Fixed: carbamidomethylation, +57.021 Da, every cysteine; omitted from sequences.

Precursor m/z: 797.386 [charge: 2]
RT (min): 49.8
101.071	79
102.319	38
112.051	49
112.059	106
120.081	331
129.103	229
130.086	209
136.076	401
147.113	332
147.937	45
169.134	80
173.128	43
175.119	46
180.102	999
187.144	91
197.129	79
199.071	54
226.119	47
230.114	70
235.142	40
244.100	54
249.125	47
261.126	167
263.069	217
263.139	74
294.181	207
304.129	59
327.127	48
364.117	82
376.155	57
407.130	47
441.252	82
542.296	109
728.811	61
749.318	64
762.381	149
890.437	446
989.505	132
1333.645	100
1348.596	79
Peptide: IM[Oxidation]DTQVGAGYTFFK
Confidence: 0.99
Alternatives: none
Molecular formula: C73H108N16O22S | Calculated monoisotopic mass: 1592.7545 Da | Intensity explained: 62% | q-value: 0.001 | Protein: Outer membrane protein beta-barrel domain-containing protein (TPE_2784, S6A5C7) | Neutral mass: 1592.757 Da | Peptide ends: one end was not made by the enzyme
What each peak is:
101.071 immonium Q
120.081 immonium F
129.103 y1-H2O
130.086 y1-NH3
136.076 immonium Y
147.113 y1
197.129 b2-CH4SO
230.114 internal TQ
249.125 internal TF
261.126 b2
263.069 internal M[Oxidation]D
294.181 y2
364.117 internal M[Oxidation]DT
376.155 b3
441.252 y3
542.296 y4
762.381 y6
890.437 y8
989.505 y9
1333.645 y12

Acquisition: Experimental condition: organism: Treponema pedis; material: cell pellet. Proteolytic enzyme: trypsin. MS used: Q Exactive.